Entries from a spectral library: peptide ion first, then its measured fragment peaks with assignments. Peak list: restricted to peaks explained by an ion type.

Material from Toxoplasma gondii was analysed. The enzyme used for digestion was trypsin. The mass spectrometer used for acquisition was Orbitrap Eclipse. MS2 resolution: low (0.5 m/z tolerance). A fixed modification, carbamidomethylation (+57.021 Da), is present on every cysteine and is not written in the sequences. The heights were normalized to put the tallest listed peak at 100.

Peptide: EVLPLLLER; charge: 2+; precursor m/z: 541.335
(86.09,92) "Imm-L/I"
(175.12,23) "y1"
(201.18,36) "a2"
(211.16,21) "b2-H2O"
(229.14,40) "b2"
(370.66,59) "y6²⁺"
(417.33,17) "y3"
(427.31,16) "y7²⁺"
(530.42,23) "y4"
(643.52,18) "y5"
(644.47,8) "y5 M+1"
(740.56,100) "y6"
(741.57,33) "y6 M+1"
(853.71,19) "y7"
(854.69,11) "y7 M+1"
Confidence: secure

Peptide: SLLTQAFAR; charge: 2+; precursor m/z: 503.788
(86.04,79) "Imm-L/I"
(120.09,16) "Imm-F"
(173.21,100) "a2"
(175.12,20) "y1"
(201.13,64) "b2"
(246.18,7) "y2"
(314.17,6) "b3"
(393.17,10) "y3"
(464.28,28) "y4"
(465.23,12) "y4 M+1"
(575.37,6) "y5-NH3"
(592.35,39) "y5"
(593.31,12) "y5 M+1"
(693.47,93) "y6"
(694.42,36) "y6 M+1"
(788.46,8) "y7-H2O"
(806.52,81) "y7"
(807.54,33) "y7 M+1"
Confidence: secure

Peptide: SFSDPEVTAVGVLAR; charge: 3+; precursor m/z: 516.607
(120.14,35) "Imm-F"
(175.10,27) "y1"
(207.13,100) "a2"
(235.14,32) "b2"
(246.20,13) "y2"
(342.24,16) "y3-NH3"
(359.28,31) "y3"
(423.34,25) "b8-H2O²⁺"
(437.26,13) "b4"
(458.45,34) "y4"
(459.35,13) "y4 M+1"
(498.40,18) "y5-NH3"
(556.52,13) "y11²⁺"
(614.45,79) "y6"
(615.48,30) "y6 M+1"
(663.32,29) "b6"
(664.29,14) "b6 M+1"
(685.48,45) "y7"
(686.48,25) "y7 M+1"
(744.38,10) "b7-H2O"
(762.39,17) "b7"
(786.56,51) "y8"
(787.60,28) "y8 M+1"
(885.64,12) "y9"
(934.54,12) "b9"
Confidence: secure